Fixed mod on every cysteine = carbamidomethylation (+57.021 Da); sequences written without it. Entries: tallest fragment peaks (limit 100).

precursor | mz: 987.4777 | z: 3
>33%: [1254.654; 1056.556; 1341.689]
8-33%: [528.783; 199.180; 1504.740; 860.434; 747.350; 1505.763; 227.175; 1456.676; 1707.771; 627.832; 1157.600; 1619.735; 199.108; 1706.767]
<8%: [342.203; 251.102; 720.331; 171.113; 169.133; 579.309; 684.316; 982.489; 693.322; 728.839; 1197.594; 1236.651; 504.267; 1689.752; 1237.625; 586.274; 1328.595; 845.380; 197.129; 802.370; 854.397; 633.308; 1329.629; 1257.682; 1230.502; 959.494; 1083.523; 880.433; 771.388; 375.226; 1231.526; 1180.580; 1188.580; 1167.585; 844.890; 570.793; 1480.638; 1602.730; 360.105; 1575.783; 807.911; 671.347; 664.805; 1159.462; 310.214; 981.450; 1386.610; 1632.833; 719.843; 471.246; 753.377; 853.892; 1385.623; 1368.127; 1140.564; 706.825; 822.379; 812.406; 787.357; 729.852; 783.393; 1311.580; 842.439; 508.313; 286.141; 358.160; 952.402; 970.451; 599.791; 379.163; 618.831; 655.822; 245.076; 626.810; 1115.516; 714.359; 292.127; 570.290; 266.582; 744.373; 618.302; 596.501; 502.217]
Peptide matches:
1. LLDEDKGPNTGGMGAYSPTPVINEEVEK (prob. 99%)
Chemical formula: C127H202N32O47S; Monoisotopic mass: 2959.4121 Da; Precursor mass error: -0.3 ppm; Matched intensity: 85%; Bond coverage: 23 of 27
Peak labels: y11 at 1254.654 | y9 at 1056.556 | y12 at 1341.689 | y9++ at 528.783 | a2 at 199.180 | y13 at 1504.740 | y7 at 860.434 | y6 at 747.350 | b2 at 227.175 | b15 at 1456.676 | b17 13C at 1707.771 | y11++ at 627.832 | y10 at 1157.600 | b16 at 1619.735 | int. PT at 199.108 | b17 at 1706.767 | b3 at 342.203 | int. YS at 251.102 | b15-NH3++ at 720.331 | int. PT-CO at 171.113 | int. PV-CO at 169.133 | y10++ at 579.309 | b14-H2O++ at 684.316 | b9 at 982.489 | b14++ at 693.322 | b15++ at 728.839 | b12 at 1197.594 | y11-H2O at 1236.651 | y4 at 504.267 | b17-NH3 at 1689.752 | y11-NH3 at 1237.625 | b5 at 586.274 | b13 at 1328.595 | b17-NH3++ at 845.380 | int. PV at 197.129 | b17++ 13C at 854.397 | y5 at 633.308 | y8 at 959.494 | b10 at 1083.523 | b7 at 771.388 | y3 at 375.226 | b17-H2O++ at 844.890 | y10-NH3++ at 570.793 | b16-NH3 at 1602.730 | int. DED at 360.105 | y14 at 1575.783 | y15-H2O++ at 807.911 | y12++ at 671.347 | b13++ at 664.805 | int. PVI at 310.214 | y19-NH3++ at 981.450 | y15 at 1632.833 | b15-H2O++ at 719.843 | b4 at 471.246 | b7-H2O at 753.377 | b17++ at 853.892 | b14 at 1385.623 | b11 at 1140.564 | b13-NH3 at 1311.580 | y7-H2O at 842.439 | int. PTPVI at 508.313 | int. SPT at 286.141 | int. LDE at 358.160 | int. GAYS at 379.163 | y11-H2O++ at 618.831 | int. DE at 245.076 | y22-NH3++ at 1115.516 | b6 at 714.359 | int. GAY at 292.127 | y10-H2O++ at 570.290 | y13-NH3++ at 744.373

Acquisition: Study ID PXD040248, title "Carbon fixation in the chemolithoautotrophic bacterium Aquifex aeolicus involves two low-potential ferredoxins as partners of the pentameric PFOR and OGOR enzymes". Biological source: Aquifex aeolicus. The sample: strain: VF5; material: cells; medium: SME mineral medium with thiosulfate under H2/CO2; time: late exponential phase; extract: total protein extract (5% SDS), S-Trap digestion. The sample was digested using trypsin. MS2 spectra: HCD, acquired on Q Exactive.